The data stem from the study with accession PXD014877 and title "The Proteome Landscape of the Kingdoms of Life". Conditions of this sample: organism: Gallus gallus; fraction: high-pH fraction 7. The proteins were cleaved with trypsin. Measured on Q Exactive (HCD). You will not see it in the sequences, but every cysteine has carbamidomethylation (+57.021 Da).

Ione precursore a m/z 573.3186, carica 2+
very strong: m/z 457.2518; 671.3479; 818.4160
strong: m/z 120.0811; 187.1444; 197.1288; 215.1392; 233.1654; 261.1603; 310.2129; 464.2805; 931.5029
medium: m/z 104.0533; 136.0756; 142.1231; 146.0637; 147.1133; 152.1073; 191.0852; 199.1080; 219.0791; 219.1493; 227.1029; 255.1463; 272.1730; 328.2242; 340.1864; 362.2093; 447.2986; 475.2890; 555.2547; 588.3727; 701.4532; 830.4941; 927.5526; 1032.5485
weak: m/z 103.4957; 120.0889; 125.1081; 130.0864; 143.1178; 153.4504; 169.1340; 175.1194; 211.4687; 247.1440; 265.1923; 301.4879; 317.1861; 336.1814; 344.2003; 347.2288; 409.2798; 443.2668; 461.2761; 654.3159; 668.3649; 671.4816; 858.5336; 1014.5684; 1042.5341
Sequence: MSPELLQSIK (0.90)
Modifications: none
Theoretical neutral mass: 1144.6162 Da
Error: +5.6 ppm
Cleavages seen: 7 of 9
Protein match: Elongator complex protein 4 (ELP4, A0A8V0ZH72)
Organism: Gallus gallus
Order not fixed by the main ion series: M1-S2, S8-I9
Ion assignments: 104.0533 (imm M) | 130.0864 (y1-NH3) | 147.1133 (y1) | 191.0852 (a2) | 219.0791 (b2) | 340.1864 (internal PEL) | 347.2288 (y3) | 464.2805 (y8 2+) | 475.2890 (y4) | 588.3727 (y5) | 668.3649 (internal PELLQS) | 671.3479 (b6) | 701.4532 (y6) | 830.4941 (y7) | 927.5526 (y8)